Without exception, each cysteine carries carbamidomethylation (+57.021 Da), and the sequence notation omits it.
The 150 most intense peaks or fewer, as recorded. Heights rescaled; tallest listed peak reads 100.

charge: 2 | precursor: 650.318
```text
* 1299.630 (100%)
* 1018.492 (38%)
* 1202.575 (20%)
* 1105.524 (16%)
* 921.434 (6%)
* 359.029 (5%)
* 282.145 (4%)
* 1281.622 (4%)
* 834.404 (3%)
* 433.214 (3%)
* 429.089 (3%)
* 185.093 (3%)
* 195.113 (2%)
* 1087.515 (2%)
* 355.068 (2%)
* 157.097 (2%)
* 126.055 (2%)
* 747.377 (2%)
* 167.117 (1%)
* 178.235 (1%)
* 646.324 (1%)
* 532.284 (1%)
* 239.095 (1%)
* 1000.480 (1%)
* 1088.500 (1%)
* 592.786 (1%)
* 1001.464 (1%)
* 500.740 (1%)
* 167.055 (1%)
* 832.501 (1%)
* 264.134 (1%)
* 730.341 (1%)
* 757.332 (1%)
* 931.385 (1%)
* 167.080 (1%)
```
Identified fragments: {"433.21": "y5", "532.28": "y6 +V", "646.32": "y7 +N", "747.38": "y8 +T", "834.40": "y9 +S", "921.43": "y10 +S", "1018.49": "y11 +P", "1105.52": "y12 +S", "1202.58": "y13 +P", "195.11": "b2 +PP", "282.15": "b3 +S", "730.34": "y8-NH3", "1000.48": "y11-H2O", "1001.46": "y11-NH3", "500.74": "y11-H2O²⁺", "1087.52": "y12-H2O", "1088.50": "y12-NH3", "592.79": "y13-H2O²⁺", "264.13": "b3-H2O", "167.12": "a2", "1299.63": "prec", "157.10": "int VG", "167.08": "int PS-H2O", "185.09": "int PS"}
Peptide call: PPSPSSTNVGSGGR
Reliability: 99%
Modifications: none
Elemental formula: C52H86N18O21
Monoisotopic mass: 1298.6215 Da
Explained intensity: 92%
Backbone bonds with an ion: 9 of 13
Protein match: Protein transport protein Sec61 subunit beta (LOC113500970, A0A7E5WBC4)
Taxon: Trichoplusia ni
Neutral mass: 1298.621 Da

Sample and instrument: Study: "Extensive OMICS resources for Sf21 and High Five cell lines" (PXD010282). Species listed for the study: Spodoptera frugiperda and Trichoplusia ni. The sample: strain: High Five; material: cells; extract: tryptic peptides, high pH reversed-phase prefractionated; method: MaxQuant Andromeda peak list, HCD FTMS. enzyme=trypsin. Note that fragments of known charge are reported as if singly charged.